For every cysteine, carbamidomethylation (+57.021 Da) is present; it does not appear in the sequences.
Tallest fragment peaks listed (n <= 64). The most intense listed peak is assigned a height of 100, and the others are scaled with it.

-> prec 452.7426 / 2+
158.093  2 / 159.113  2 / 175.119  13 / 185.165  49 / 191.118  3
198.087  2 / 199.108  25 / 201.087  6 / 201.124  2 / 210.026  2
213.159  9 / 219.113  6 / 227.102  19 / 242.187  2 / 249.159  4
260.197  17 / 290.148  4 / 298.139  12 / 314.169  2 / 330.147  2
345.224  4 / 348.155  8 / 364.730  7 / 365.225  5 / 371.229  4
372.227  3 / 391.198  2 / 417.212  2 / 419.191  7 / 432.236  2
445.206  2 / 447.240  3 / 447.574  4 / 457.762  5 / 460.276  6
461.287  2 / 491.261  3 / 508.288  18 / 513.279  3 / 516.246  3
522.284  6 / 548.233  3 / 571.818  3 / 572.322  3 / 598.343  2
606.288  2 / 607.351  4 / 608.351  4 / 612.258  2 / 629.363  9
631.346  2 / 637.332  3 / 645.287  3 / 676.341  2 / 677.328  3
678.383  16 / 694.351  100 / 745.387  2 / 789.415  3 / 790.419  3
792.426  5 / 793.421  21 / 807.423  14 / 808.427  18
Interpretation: PEAFAELK, probability 0.99
Theoretical neutral mass: 903.4702 Da | Error: +0.5 ppm | Intensity explained: 30% | Cleavages seen: 6 of 7 | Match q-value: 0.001 | Measured neutral mass: 903.471 Da | Termini: one end was not made by the enzyme | Residues the ladder does not order: L7-K8
Assigned peaks: {"199.108": "a2", "227.102": "b2", "242.187": "y2-H2O", "260.197": "y2", "290.148": "int(AFA)", "298.139": "b3", "314.169": "int(AEL)", "330.147": "int(EAF-H2O)", "348.155": "int(EAF)", "371.229": "y3-H2O", "417.212": "a4", "419.191": "int(EAFA)", "445.206": "b4", "460.276": "y4", "516.246": "b5", "645.287": "b6", "678.383": "y6", "789.415": "y7-H2O", "790.419": "y7-H2O isotope", "807.423": "y7"}

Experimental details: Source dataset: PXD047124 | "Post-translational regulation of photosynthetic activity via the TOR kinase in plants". Sample: Nicotiana benthamiana. The sample: material: leaf; treatment: biotin labelling; time: 2 h; extract: streptavidin enrichment of biotinylated proteins. The peptides result from digestion with trypsin. The spectra come from Q Exactive, and fragmentation was by HCD.